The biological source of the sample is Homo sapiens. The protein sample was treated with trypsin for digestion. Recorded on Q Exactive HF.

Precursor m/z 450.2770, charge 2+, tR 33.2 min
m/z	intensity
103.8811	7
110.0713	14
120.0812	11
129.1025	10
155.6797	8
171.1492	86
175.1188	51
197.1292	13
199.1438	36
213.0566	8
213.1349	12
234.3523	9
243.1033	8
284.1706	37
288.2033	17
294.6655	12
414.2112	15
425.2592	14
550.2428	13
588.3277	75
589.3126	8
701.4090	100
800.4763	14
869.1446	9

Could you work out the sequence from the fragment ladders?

Since the precursor at m/z 450.2770 has charge 2+, its neutral mass is 898.539 Da.

Here is the y series, read from the C-terminus and starting from water plus a proton (19.018):
y1 175.1188: +156.1010 = R
y2 288.2033: +113.0845 = L/I
y3 425.2592: +137.0559 = H
y4 588.3277: +163.0685 = Y
y5 701.4090: +113.0813 = L/I
y6 800.4763: +99.0673 = V
Step from the last y ion to MH+: 99.07 = V

The peptide matched here is VVIYHLR; its mass is calculated as 898.539 Da. The steps do not tell L from I, so the letters chosen there are not shown by the ladders.

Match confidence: confident, 99%
What each peak is: 110.0713 -> Imm-H; 171.1492 -> a2; 175.1188 -> y1; 199.1438 -> b2; 288.2033 -> y2; 294.6655 -> y4²⁺; 414.2112 -> int IYH; 425.2592 -> y3; 588.3277 -> y4; 701.4090 -> y5; 800.4763 -> y6